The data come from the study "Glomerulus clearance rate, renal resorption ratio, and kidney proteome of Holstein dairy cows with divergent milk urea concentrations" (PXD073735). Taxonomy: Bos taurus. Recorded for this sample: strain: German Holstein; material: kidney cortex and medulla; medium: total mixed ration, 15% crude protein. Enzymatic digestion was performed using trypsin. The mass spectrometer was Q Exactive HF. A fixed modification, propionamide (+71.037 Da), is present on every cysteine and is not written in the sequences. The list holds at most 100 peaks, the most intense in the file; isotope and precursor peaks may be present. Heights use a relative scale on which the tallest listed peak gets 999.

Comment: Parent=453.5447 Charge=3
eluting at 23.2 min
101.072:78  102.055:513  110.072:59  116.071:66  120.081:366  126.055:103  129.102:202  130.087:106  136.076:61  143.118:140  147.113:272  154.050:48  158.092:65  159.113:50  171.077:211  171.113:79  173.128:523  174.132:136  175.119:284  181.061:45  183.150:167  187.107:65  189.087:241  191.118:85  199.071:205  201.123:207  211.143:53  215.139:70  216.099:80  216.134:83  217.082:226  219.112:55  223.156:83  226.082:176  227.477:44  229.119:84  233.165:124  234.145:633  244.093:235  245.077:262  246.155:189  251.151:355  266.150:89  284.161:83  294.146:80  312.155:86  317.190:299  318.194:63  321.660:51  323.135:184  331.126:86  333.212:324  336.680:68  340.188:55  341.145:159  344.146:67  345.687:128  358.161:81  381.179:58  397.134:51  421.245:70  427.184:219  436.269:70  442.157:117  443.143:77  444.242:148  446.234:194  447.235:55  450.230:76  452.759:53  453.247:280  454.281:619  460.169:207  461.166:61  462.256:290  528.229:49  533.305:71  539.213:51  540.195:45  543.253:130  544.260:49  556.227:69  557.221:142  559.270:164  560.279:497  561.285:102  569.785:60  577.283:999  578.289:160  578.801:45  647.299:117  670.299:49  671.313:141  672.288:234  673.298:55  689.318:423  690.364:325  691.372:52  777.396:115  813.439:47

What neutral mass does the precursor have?
1357.612 Da, found by subtracting 1.00728 from the m/z and multiplying the difference by 3.

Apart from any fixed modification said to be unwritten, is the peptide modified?
Nope.

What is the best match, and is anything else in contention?
SENEPIENEAAR (confidence 99%)

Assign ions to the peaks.
102.055 immonium E, 560.279 y5, 689.318 y6, 317.190 y3, 175.119 y1, 189.087 a2, 672.288 y6-NH3, 217.082 b2, 460.169 b4, 199.071 b2-H2O, 446.234 y4, 246.155 y2, 323.135 NEP-H2O internal, 341.145 NEP internal, 557.221 b5, 671.313 y6-H2O, 543.253 y5-NH3, 442.157 b4-H2O, 561.285 y5 iso1, 331.126 b3, 443.143 b4-NH3, 450.230 y8²⁺, 158.092 y1-NH3, 318.194 y3 iso1, 447.235 y4 iso1, 340.188 EPI internal, 539.213 b5-H2O, 670.299 b6, 544.260 y5-NH3 iso1, 540.195 b5-NH3

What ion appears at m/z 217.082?
The signal at m/z 217.082 is annotated b2: the first 2 residues (SE), charge 1+.

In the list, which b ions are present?
b2, b3, b4, b5 and b6.

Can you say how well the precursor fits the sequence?
The calculated m/z comes out at 453.5443, for an error of +0.9 ppm.

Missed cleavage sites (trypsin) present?
None were missed.